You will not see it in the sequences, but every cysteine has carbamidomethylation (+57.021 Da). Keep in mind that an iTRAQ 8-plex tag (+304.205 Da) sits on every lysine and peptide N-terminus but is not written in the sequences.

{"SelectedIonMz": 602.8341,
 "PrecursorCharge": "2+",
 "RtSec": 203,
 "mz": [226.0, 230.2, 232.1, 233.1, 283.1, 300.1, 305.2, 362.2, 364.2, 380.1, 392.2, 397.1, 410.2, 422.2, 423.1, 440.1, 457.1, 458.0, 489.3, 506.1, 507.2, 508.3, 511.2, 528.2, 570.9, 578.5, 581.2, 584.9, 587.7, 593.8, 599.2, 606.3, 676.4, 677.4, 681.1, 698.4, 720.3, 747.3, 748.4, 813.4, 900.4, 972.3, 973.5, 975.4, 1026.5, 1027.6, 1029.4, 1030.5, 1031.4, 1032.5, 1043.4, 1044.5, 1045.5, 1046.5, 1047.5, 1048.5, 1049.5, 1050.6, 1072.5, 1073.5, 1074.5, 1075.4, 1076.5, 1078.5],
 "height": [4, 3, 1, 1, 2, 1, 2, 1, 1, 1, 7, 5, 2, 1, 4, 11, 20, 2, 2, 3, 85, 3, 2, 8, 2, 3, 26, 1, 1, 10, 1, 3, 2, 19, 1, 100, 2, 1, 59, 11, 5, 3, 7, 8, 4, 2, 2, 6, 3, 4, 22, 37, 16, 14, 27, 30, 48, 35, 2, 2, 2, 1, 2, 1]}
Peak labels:
232.1 → y2 +GR
457.1 → y4 +PQ
528.2 → y5 +A
698.4 → y7 +VA
813.4 → y8 +D
392.2 → b1 +S
507.2 → b2 +D
606.3 → b3 +V
677.4 → b4 +A
748.4 → b5 +A
973.5 → b7 +PQ
1030.5 → b8 +G
440.1 → y4-17
581.2 → y6-18
593.8 → parent-18^2
458.0 → y4 13C
508.3 → b2 13C
1031.4 → b8 13C
Suggested sequence: SDVAAPQGR [very high, 99%]
Formula: C43[13C]7H85N16[15N]O17; Calculated mass: 1203.6515 Da; Precursor error: +1.8 ppm; Explained intensity: 54%; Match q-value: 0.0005; Source protein: Dihydrolipoyllysine-residue acetyltransferase component of pyruvate dehydrogenase complex, mitochondrial (LAT1, P12695); Protein positions: 165-173; Organism: Saccharomyces cerevisiae; Stretches of unproven order: P6-Q7

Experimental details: Material from Saccharomyces cerevisiae was analysed. Yeast digests labelled with TMTpro following the SL-TMT protocol; analysed on Orbitrap Fusion/Fusion Lumos by real-time search SPS-MS3 or high-resolution MS2. Digestion was done with trypsin. Note that fragmentation was by CID. Fragment masses are of low resolution, good to about 0.5 m/z.